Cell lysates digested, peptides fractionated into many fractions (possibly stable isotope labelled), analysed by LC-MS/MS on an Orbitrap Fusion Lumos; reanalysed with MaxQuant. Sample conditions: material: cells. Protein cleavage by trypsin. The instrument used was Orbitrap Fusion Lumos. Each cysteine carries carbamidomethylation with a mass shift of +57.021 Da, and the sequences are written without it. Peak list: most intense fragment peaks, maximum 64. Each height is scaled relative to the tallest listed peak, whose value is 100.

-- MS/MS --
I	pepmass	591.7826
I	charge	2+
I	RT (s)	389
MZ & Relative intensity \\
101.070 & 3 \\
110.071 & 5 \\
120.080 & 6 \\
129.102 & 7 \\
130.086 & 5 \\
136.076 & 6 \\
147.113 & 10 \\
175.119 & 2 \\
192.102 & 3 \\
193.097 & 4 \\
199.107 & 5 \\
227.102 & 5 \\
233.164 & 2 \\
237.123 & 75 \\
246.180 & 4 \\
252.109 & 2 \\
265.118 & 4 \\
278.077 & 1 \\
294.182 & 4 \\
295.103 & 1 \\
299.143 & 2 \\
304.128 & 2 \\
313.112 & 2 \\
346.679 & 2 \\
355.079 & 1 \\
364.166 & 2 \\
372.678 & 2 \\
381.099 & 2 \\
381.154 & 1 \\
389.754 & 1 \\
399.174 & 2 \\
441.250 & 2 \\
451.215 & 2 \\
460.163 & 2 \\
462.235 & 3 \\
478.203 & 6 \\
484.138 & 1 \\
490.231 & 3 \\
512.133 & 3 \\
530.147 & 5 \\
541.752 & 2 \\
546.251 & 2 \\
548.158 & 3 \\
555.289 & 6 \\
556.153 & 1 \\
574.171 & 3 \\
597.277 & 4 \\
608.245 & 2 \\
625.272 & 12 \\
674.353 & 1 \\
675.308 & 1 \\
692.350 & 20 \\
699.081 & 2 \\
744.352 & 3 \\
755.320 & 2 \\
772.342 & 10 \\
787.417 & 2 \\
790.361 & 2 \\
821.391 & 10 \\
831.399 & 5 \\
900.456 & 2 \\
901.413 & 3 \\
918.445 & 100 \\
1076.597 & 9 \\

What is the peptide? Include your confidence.
* TYPEHNFFK (99%)

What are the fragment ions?
918.445 y7
237.123 a2
692.350 y5
625.272 internal PEHNF
772.342 internal PEHNFF
821.391 y6
147.113 y1
129.102 y1-H2O
136.076 immonium Y
120.080 immonium F
555.289 y4
478.203 internal PEHN
199.107 internal PE-CO
110.071 immonium H
130.086 y1-NH3
227.102 internal PE
265.118 b2
294.182 y2
901.413 y7-NH3
399.174 internal HNF
252.109 internal HN
441.250 y3
346.679 y5 2+
451.215 y7-NH3 2+
381.154 internal EHN